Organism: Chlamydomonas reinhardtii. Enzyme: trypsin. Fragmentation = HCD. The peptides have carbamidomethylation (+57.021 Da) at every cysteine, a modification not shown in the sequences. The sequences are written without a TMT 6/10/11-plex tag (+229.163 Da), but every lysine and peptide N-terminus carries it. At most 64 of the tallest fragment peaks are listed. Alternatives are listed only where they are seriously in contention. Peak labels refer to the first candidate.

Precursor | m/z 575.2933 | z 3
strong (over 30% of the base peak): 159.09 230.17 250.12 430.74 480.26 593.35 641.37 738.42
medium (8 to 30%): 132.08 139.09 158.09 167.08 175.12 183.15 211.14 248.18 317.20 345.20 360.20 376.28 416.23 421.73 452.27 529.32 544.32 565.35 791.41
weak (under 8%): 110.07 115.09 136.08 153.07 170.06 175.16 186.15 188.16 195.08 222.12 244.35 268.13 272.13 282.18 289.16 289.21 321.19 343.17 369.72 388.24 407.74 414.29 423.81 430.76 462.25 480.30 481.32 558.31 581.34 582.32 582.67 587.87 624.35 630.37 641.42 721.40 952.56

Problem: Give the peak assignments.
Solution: {"y1 +R": 175.12, "y3 +GG": 289.16, "y4 +A": 360.20, "y6 +LA": 544.32, "y7 +P": 641.37, "y7(2+)": 321.19, "y8 +P": 738.42, "y8(2+)": 369.72, "b1 +S": 317.20, "b2 +Y": 480.26, "b3 +L": 593.35, "y1-NH3": 158.09, "y3-NH3": 272.13, "y4-NH3": 343.17, "y7-NH3": 624.35, "y8-NH3": 721.40, "b2-H2O": 462.25, "b5-H3PO4": 791.41, "a1": 289.21, "a2": 452.27, "a3": 565.35, "PL-CO internal": 183.15, "PL internal": 211.14, "PLA internal": 282.18, "imm Y": 136.08, "intact tag": 230.17}

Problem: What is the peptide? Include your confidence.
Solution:
- SYLES[Phospho]PPPLAAGGR - 0.99

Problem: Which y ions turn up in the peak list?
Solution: y1, y3, y4, y6, y7 and y8.

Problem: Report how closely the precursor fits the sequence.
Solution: Against the calculated m/z of 575.2921, the error is +2.1 ppm.

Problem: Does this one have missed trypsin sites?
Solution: No site was missed.